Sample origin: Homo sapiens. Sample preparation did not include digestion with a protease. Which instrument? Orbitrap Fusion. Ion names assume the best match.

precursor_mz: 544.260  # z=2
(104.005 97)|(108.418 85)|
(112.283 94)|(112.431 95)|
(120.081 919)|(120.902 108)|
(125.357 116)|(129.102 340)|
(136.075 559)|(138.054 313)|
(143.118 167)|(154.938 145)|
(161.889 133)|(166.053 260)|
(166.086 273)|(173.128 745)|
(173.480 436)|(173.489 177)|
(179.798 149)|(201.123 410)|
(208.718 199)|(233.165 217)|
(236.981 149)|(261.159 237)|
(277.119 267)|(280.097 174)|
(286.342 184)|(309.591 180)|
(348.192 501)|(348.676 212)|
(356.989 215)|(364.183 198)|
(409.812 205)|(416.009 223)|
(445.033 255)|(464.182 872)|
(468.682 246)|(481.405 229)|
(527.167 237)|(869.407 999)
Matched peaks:
| m/z | ion |
|---|---|
| 166.053 | y(1) +M[Oxidation] |
| 280.097 | y(2) +N |
| 464.182 | y(4) +PS |
| 201.123 | b(2) +SL |
| 348.192 | b(3) +F |
| 173.128 | a(2) |
| 233.165 | internal LF-CO |
| 261.159 | internal LF |
| 120.081 | immonium F |
| 136.075 | immonium Y |
Candidate: SLFIYPSNM[Oxidation], very high, 99%
Monoisotopic mass: 1086.5056 Da
Matched intensity: 42%
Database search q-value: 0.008
Organism: Homo sapiens
Measured neutral mass: 1086.505 Da